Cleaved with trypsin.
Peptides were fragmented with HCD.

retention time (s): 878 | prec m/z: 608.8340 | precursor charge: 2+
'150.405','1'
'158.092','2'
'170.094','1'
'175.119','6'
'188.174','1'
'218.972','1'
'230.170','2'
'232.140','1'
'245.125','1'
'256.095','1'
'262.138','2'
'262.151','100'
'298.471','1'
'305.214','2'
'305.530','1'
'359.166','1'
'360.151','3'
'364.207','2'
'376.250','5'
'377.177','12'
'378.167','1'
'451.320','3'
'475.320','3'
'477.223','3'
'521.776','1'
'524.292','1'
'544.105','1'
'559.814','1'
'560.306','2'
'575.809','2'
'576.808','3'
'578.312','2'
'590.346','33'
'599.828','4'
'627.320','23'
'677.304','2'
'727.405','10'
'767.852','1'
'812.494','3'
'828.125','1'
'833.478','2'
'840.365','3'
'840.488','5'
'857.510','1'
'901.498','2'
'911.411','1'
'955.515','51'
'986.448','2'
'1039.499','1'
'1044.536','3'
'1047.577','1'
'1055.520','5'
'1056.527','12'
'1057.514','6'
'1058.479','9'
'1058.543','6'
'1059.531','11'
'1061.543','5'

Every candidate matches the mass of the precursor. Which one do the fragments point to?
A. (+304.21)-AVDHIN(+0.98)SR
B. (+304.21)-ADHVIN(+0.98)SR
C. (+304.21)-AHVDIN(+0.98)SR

Selected: A, (+304.21)-AVDHIN(+0.98)SR.

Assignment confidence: 0.99
Explained peaks: 175.119 is y1 | 262.151 is y2 | 377.177 is y3 | 627.320 is y5 | 376.250 is b1 | 475.320 is b2 | 590.346 is b3 | 727.405 is b4 | 364.207 is b4^2 | 840.488 is b5 | 955.515 is b6 | 521.776 is b7^2 | 158.092 is y1-NH3 | 245.125 is y2-NH3 | 359.166 is y3-H2O | 360.151 is y3-NH3 | 812.494 is a5 | 599.828 is p-H2O^2 | 305.214 is cleaved tag